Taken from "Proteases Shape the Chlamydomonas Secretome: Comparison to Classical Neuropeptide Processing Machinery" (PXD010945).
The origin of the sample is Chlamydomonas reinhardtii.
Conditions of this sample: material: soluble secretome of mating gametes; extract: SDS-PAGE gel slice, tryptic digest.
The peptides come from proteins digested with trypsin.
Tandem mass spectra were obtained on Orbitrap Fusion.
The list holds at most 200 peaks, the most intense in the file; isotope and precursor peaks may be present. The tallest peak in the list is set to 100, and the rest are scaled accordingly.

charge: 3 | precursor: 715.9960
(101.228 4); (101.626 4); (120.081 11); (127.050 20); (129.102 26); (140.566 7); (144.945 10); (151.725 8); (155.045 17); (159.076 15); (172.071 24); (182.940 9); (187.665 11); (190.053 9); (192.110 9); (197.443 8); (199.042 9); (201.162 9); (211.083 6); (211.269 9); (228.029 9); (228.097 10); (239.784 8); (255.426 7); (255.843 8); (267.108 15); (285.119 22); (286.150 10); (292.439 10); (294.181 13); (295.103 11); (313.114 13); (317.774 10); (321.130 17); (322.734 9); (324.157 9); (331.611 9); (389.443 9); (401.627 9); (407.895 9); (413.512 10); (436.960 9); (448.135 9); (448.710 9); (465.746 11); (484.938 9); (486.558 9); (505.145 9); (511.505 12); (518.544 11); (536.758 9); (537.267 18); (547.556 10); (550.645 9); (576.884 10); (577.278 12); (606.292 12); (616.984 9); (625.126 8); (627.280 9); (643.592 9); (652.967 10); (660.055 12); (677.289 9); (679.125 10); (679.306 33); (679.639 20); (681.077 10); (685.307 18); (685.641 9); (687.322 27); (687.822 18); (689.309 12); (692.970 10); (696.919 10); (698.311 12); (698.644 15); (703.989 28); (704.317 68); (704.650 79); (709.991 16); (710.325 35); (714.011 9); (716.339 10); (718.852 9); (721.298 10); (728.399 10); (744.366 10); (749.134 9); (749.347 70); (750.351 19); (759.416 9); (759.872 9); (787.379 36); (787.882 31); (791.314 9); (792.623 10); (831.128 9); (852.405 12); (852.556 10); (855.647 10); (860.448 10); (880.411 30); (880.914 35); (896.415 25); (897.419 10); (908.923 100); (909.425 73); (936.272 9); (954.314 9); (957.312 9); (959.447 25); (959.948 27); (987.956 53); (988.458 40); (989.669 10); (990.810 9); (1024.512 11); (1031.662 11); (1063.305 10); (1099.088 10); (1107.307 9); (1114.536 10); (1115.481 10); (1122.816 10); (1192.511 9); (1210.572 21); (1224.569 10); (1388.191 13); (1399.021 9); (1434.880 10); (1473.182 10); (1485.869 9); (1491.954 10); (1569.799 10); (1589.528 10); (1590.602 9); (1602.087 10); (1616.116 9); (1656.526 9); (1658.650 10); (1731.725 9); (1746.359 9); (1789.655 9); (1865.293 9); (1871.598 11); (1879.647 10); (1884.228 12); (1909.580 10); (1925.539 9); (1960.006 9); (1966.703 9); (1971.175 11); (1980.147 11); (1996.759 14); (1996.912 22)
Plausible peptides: {"GNGTGGESIYGEKFPDENFK": 0.99}
Mods: none; Formula: C94H136N24O34; Calculated mass: 2144.9651 Da; Precursor mass error: +0.5 ppm; Backbone bonds with an ion: 13 of 19; Neutral mass: 2144.966 Da; Order taken from the database: G1-N2, G6-E7, S8-I9, P15-D16, E17-N18, F19-K20
Peak identities:
294.181 → y2
537.267 → y4
749.347 → y6
896.415 → y7
448.710 → y7++
1024.512 → y8
577.278 → y9++
1210.572 → y10
687.322 → y11++
787.379 → y13++
880.411 → y15++
908.923 → y16++
959.447 → y17++
987.956 → y18++
172.071 → b2
129.102 → y1-H2O
155.045 → b2-NH3
211.083 → b3-H2O
313.114 → b4-NH3
709.991 → prec-H2O+++
710.325 → prec-NH3+++
120.081 → immonium F
687.822 → y11++ 13C
750.351 → y6 13C
787.882 → y13++ 13C
880.914 → y15++ 13C
897.419 → y7 13C
909.425 → y16++ 13C
959.948 → y17++ 13C
988.458 → y18++ 13C